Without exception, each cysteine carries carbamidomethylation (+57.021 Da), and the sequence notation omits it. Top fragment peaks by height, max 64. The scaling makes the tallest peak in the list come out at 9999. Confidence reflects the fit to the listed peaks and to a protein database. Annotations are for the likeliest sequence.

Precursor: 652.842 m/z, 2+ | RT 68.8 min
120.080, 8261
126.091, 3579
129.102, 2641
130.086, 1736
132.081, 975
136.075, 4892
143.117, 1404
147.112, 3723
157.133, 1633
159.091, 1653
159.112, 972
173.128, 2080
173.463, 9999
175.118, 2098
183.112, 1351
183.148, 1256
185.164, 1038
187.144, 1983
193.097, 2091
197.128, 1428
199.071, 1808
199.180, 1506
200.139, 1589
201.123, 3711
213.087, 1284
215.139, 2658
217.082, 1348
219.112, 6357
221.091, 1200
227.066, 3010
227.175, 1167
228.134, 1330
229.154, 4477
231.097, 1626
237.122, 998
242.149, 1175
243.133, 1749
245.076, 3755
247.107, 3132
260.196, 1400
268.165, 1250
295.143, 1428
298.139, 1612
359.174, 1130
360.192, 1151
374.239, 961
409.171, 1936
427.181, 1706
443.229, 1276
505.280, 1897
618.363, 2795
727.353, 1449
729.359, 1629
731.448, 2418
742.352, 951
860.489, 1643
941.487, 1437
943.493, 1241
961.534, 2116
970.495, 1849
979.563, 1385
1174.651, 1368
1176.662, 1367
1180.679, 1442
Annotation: y1 = 147.112, y2 = 260.196, y3 = 374.239, y4 = 505.280, y5 = 618.363, y6 = 731.448, y7 = 860.489, y8 = 961.534, b2 = 245.076, y1-H2O = 129.102, y1-NH3 = 130.086, b2-H2O = 227.066, b4-H2O = 427.181, a2 = 217.082, internal-IMN = 359.174
Plausible peptides:
* EDVTEIIMNIK: 0.50
* EDVTEIIMNLK: 0.50
Mass alone cannot separate the I and L versions.
Neutral mass: 1303.669 Da

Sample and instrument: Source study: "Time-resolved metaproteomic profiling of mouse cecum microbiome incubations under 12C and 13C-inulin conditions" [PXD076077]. Proteins were subjected to digestion with trypsin. Peptides were fragmented with HCD and the spectra were recorded on Orbitrap Fusion.